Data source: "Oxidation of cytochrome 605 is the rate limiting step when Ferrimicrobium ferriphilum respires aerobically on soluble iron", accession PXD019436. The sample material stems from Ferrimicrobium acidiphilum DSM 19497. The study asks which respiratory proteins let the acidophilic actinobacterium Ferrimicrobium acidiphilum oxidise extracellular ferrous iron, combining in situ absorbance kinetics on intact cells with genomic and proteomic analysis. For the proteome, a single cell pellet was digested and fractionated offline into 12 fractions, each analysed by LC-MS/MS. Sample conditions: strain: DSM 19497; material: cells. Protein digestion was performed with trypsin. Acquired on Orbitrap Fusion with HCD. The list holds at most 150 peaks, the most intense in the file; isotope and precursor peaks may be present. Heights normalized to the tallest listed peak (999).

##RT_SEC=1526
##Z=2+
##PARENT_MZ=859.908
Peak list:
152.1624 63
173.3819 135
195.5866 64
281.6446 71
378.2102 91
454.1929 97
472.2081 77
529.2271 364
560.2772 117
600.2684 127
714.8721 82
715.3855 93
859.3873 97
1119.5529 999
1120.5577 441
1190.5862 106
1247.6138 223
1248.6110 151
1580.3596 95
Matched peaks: 1119.5529 [y11] | 560.2772 [y11++] | 1190.5862 [y12 +A] | 1247.6138 [y13 +G] | 472.2081 [b5] | 529.2271 [b6 +G] | 600.2684 [b7 +A] | 454.1929 [b5-H2O] | 1120.5577 [y11 13C] | 1248.6110 [y13 13C]
Top candidate: (pyro)-QTTSAGAPATESVTASEK
Confidence: 0.60
Runners-up: something unlisted (0.40)
Observed mass: 1717.801 Da